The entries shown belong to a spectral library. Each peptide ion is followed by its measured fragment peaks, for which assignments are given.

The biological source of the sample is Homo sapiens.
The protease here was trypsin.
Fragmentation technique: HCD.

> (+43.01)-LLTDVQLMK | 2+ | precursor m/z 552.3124
101.071 56 immonium Q
104.053 60 immonium M
120.081 252
129.102 999 a1
130.086 97 y1-NH3
136.076 122
147.113 167 y1
157.097 684 b1
157.133 35
159.092 48
163.087 45
173.129 36
175.119 117
187.108 31
187.144 33 internal LT-CO
191.082 64
199.181 211
201.123 36
215.139 41 internal LT
217.081 40 internal TD
225.159 33
226.118 77
227.175 86
228.134 81 internal VQ
233.165 49
242.150 50 internal QL
244.129 31
262.118 50
270.181 139 b2
278.153 111 y2
303.178 39
312.155 42
313.151 31
316.151 50 internal TDV
341.217 37 internal VQL
343.161 79 internal DVQ
373.190 32 internal QLM
391.238 131 y3
416.262 79
425.239 34
444.208 80 internal TDVQ
450.246 31
453.235 43
456.245 51 internal DVQL
465.261 56 y8-H2O++
502.271 52 y4-NH3
519.298 85 y4
521.802 45
539.281 38
557.293 119
579.325 122
618.365 190 y5
634.365 62
650.362 151
730.421 79
733.392 186 y6
763.411 99
834.439 544 y7
843.506 34
844.411 32
844.510 56
862.479 71
929.515 52 y8-H2O
947.524 214 y8
How sure: very strong

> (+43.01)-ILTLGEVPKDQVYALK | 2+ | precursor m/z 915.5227
129.103 933 a1
130.086 85 y1-NH3
136.076 388 immonium Y
147.113 354 y1
157.097 799 b1
175.086 61
175.118 286
185.164 64
187.071 60 internal GE
187.143 108 internal LT-CO
199.107 60
199.180 85
212.103 74
215.138 221 internal LT
226.154 96 internal PK
227.175 66
260.197 239 y2
270.181 750 b2
272.159 63 internal TLG
286.138 67 internal GEV
287.133 56
299.098 81
300.155 96 internal LGE
310.210 210 internal LTL-H2O
325.227 91
327.202 62
328.222 113 internal LTL
331.234 224 y3
341.181 68 internal PKD
343.238 56
353.218 999 b3-H2O
371.228 670 b3
401.203 110 internal TLGE
466.302 352 b4-H2O
469.239 55 internal PKDQ
474.285 76
484.314 56 b4
494.296 94 y4
496.274 60
514.286 58
541.333 262 b5
568.312 330 internal PKDQV
670.365 68
673.868 65 y12++
721.426 76 y6
730.411 57 y13++
731.375 266 internal PKDQVY
774.398 55
780.931 72 y14++
802.406 436
836.447 90 y7
883.436 57
967.539 71
1033.451 96
1061.597 867 y9
1087.525 72
1132.522 63
1160.659 245 y10
1200.616 96
1244.581 56
1314.690 179
1346.731 408 y12
1459.824 58 y13
1561.868 84
How sure: very strong

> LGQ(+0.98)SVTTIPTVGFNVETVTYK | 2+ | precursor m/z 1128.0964
129.103 47 y1-H2O
171.113 50 b2
187.072 41 internal GQ(+0.98)
201.123 39 internal VT
270.146 46
274.102 42 internal GQ(+0.98)S
282.181 52
298.176 76 internal PTV
300.156 78 b3
319.105 51
339.201 44
353.181 63
355.156 41
369.176 65 b4-H2O
371.192 74
387.187 43 b4
411.221 62 y3
412.320 47
418.170 40
440.252 63
458.262 50 a5
466.271 75
468.239 61
484.279 69
486.256 53 b5
496.280 37
502.272 37
569.291 45 b6-H2O
574.229 40
576.245 58
611.339 99 y5
616.309 43 internal PTVGFN
634.322 41
652.330 138
670.340 126 b7-H2O
673.300 69
688.356 44 b7
715.378 79
729.359 45
740.385 88 y6
746.350 69
747.368 55
765.416 77
774.353 44
783.426 64 b8-H2O
839.480 55
844.422 70
902.448 38
927.453 74
945.464 51
953.500 55 y8
959.463 87
974.968 63
1026.529 76
1044.536 51
1110.547 37
1157.585 154 y10
1256.651 36 y11
1276.642 100
1436.744 67 y13-H2O
1454.754 999 y13
1567.831 62 y14
1668.889 40 y15
1769.930 56 y16
How sure: very strong

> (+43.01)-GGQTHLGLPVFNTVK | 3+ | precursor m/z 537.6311
101.035 119 b1
101.072 92 immonium Q
102.055 84
110.072 296 immonium H
120.081 728 immonium F
129.102 349 y1-H2O
130.087 210 y1-NH3
136.076 194
141.102 375
147.113 330 y1
157.097 102
159.092 111
169.097 408
169.134 792 internal PV-CO
175.119 216
197.129 361 internal PV
199.181 100
201.124 140 internal TV
239.115 63 internal TH
240.135 193
246.182 94 y2
251.151 67 internal HL
262.118 85 internal FN
323.171 104
341.183 82
345.155 118 internal FNT-H2O
347.229 87 y3
363.167 104 internal FNT
368.709 76
402.735 662 y7++
444.223 95 b9-NH3++
454.788 63
458.240 73 internal PVFN
461.274 139 y4
494.268 65
496.224 82 a5
508.268 112
524.221 280 b5
541.276 126
542.273 63
559.288 102 internal PVFNT
562.825 63
573.336 70
594.299 80
603.275 74
608.341 892 y5
621.354 231
636.361 117
637.303 201 b6
640.345 66
651.322 254
651.431 67
677.300 97 b7-NH3
694.327 999 b7
707.408 445 y6
734.436 181
736.414 72
764.404 163
779.416 181 a8
804.462 625 y7
807.408 473 b8
835.485 251
906.520 466
977.557 348
How sure: strong